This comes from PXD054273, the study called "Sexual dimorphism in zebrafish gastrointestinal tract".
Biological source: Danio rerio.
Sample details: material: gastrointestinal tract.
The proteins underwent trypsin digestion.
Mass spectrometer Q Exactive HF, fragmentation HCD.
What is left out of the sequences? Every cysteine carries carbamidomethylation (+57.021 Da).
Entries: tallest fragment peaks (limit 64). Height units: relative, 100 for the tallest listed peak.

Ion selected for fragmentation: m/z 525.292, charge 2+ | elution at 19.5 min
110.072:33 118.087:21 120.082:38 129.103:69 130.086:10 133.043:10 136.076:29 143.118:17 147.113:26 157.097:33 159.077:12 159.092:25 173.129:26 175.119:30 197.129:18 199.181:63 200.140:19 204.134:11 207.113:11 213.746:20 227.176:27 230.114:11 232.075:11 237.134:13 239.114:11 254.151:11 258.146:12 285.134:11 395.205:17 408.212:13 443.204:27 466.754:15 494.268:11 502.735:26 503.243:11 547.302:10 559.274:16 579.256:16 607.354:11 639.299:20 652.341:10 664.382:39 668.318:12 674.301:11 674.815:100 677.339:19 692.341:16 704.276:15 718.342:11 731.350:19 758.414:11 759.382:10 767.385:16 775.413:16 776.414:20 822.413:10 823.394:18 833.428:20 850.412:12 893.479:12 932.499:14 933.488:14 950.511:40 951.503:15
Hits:
- VGTQGPHVGVV [0.99]
Specificity: one end was not made by the enzyme
Labelled peaks:
110.072 Imm-H
118.087 y1
129.103 a2
157.097 b2
258.146 b3
408.212 b9-H2O(2+)
466.754 b10(2+)
607.354 y6
664.382 y7
677.339 b7
759.382 b8-NH3
775.413 y8-NH3
776.414 b8
833.428 b9
893.479 y9
932.499 b10
933.488 y10-NH3
950.511 y10